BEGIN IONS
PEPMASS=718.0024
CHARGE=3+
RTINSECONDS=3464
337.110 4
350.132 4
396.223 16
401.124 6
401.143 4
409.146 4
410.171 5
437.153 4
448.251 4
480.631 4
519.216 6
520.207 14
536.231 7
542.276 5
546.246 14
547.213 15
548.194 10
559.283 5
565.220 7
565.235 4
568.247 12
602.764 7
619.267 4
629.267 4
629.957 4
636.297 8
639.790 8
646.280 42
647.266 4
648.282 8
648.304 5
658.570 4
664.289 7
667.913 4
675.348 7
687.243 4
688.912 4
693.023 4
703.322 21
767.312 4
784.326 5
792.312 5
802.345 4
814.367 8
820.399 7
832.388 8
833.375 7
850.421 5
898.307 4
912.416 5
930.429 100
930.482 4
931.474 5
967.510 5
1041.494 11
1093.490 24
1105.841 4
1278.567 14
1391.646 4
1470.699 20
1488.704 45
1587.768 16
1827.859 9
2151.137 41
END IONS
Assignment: QSSDFVPLGQYPEGHFSEK
Probability: 90%
Other contenders: none
Modifications: none
Mass error: -2.6 ppm
Matched intensity: 60%
Bond coverage: 7 of 18
Measured neutral mass: 2150.985 Da
Order taken from the database: Q1-F5, G9-Q10, E13-K19
Fragment annotation: 350.132 int. SDF | 396.223 int. PLGQ | 401.124 b4-NH3 | 547.213 b5-H2O | 548.194 b5-NH3 | 559.283 int. PLGQY | 565.220 b5 | 568.247 int. PEGHF | 602.764 y10-NH3 2+ | 636.297 a6 | 639.790 y11 2+ | 646.280 b6-H2O | 647.266 b6-NH3 | 664.289 b6 | 833.375 y7 | 912.416 y8-H2O | 930.429 y8 | 1041.494 b10-H2O | 1093.490 y9 | 1278.567 y11 | 1391.646 y12 | 1470.699 y13-H2O | 1488.704 y13 | 1587.768 y14

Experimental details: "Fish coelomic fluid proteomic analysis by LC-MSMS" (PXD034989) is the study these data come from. Digest: trypsin. MS/MS acquired on timsTOF Pro.